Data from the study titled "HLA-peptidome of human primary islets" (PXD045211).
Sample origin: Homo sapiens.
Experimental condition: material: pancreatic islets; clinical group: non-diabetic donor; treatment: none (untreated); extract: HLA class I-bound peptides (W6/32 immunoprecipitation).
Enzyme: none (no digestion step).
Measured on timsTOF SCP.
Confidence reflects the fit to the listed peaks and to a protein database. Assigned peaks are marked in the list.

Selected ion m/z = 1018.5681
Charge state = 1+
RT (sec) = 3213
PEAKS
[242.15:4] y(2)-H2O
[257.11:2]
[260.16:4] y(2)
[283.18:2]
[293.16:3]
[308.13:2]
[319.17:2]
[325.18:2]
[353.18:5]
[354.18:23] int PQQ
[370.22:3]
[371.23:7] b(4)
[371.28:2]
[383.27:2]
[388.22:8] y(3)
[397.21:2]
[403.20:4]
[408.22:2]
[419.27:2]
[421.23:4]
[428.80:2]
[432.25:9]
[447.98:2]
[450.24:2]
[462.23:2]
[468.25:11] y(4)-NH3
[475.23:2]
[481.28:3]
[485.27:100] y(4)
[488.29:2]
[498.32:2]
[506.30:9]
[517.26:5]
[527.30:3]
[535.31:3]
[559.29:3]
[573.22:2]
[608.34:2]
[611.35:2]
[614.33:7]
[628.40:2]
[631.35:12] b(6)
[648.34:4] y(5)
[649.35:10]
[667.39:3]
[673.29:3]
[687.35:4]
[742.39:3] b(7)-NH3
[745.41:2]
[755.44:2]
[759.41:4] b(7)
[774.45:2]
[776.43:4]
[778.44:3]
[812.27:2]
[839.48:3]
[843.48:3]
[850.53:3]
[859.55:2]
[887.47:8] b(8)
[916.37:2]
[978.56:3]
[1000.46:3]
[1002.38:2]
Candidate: SLLGYPQQI
Match probability: 0.99
PTMs: none
Chemical formula: C47H75N11O14
Theoretical neutral mass: 1017.5495 Da
Precursor error: +11.1 ppm
Intensity explained: 54%
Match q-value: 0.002
From protein: Partitioning defective 6 homolog beta (PARD6B, Q9BYG5)
Location: 272-280
Species: Homo sapiens
Measured neutral mass: 1017.561 Da
Order not shown by the fragments: S1-G4